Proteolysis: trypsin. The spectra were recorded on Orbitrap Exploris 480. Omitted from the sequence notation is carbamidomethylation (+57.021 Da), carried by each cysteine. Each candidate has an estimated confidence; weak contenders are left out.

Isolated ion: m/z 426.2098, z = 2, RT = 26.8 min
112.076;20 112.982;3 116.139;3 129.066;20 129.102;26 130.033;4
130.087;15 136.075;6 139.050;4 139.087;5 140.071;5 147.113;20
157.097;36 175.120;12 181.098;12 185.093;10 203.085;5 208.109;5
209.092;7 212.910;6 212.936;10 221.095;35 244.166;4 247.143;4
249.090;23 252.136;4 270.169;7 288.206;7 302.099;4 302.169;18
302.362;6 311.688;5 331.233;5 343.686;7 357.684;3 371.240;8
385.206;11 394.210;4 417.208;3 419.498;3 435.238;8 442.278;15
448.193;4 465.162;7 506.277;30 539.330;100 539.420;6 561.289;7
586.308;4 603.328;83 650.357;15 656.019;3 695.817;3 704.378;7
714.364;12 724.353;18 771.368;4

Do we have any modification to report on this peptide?
Yes, the peptide has oxidation on M1 and oxidation on M5.

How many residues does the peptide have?
A total of 7 residues.

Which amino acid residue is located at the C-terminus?
R = arginine.

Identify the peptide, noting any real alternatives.
1. M[Oxidation]TPAM[Oxidation]IR	99%

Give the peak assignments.
539.330 is y5-64, 603.328 is y5, 221.095 is a2, 506.277 is y4, 249.090 is b2, 302.169 is y5^2, 442.278 is y4-64, 175.120 is y1, 185.093 is b2-64, 371.240 is y3-64, 435.238 is y3, 270.169 is y5-64^2, 288.206 is y2, 343.686 is y6-18^2, 704.378 is y6, 586.308 is y5-17, 394.210 is p-64^2, 417.208 is p-18^2

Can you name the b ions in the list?
b2.

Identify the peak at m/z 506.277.
The m/z 506.277 peak is y4, meaning the last 4 residues (AMIR), charge 1+.

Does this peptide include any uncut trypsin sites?
It has none.